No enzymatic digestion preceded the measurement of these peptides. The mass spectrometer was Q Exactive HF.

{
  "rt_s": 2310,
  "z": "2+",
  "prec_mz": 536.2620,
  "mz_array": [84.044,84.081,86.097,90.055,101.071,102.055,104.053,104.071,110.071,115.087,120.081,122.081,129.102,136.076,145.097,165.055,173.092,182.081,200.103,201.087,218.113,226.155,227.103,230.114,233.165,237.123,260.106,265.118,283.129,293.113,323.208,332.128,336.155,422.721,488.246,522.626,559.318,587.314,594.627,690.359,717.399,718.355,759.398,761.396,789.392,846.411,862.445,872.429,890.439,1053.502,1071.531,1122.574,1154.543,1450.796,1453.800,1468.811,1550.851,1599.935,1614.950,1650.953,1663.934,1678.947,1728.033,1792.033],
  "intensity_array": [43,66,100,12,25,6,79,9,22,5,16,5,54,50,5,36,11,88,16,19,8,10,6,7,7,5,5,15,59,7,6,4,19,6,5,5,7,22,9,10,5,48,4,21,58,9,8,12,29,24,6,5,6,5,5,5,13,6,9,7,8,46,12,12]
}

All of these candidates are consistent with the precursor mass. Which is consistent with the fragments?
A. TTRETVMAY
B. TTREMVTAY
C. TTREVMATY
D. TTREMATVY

Choose C, TTREVMATY. In terms of matched b and y ions, the counts are 3 for A, 4 for B, 7 for C and 3 for D.

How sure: 99%
Annotated peaks: imm(E-H2O) (84.044); imm(E) (102.055); imm(M) (104.053); imm(Y) (136.076); y1 (182.081); y2-H2O (265.118); y2 (283.129); y3-H2O (336.155); b4 (488.246); a5 (559.318); b5 (587.314); a6 (690.359); b6 (718.355); a7 (761.396); b7 (789.392); a8 (862.445); b8-H2O (872.429); b8 (890.439)